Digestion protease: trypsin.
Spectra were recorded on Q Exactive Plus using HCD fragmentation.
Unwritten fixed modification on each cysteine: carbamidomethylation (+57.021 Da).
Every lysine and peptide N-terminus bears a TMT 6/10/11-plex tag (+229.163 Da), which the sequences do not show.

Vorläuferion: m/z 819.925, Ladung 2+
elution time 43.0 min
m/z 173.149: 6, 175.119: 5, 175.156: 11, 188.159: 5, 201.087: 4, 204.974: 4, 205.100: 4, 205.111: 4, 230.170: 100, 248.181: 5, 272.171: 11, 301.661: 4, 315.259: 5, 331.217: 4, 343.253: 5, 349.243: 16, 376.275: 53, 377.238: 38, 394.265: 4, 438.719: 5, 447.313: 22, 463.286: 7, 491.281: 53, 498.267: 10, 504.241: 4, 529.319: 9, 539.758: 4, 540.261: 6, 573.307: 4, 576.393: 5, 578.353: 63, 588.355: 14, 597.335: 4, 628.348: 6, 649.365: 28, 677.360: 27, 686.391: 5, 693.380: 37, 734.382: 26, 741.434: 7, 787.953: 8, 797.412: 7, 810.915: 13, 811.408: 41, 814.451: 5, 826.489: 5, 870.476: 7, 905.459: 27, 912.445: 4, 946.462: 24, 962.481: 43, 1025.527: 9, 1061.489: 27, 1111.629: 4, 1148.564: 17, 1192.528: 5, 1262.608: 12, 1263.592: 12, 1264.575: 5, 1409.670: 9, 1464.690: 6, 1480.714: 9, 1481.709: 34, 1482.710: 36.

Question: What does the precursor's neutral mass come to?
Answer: Applying (m/z − 1.00728) × 2 yields 1637.835 Da.

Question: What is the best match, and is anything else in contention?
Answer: FNWGPDDMAK
Certainty: very strong, 99%

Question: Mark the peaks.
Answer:
- whole tag, 230.170
- y3, 578.353
- b2, 491.281
- y1, 376.275
- y7, 962.481
- precursor-NH3²⁺, 811.408
- b1, 377.238
- y4, 693.380
- a3, 649.365
- b3, 677.360
- y6, 905.459
- b7, 1061.489
- b4, 734.382
- b6, 946.462
- y2, 447.313
- y8, 1148.564
- a1, 349.243
- precursor-H2O²⁺, 810.915
- y9, 1262.608
- a2, 463.286
- b8, 1192.528

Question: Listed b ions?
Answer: b1, b2, b3, b4, b6, b7 and b8.

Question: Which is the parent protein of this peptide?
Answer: Glycine betaine ABC transporter substrate-binding protein (DQK91_03140, A0A6P1ZJF1), residues 243 to 252.

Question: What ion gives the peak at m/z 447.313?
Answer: m/z 447.313 represents y2, namely the last 2 residues (AK), charge 1+.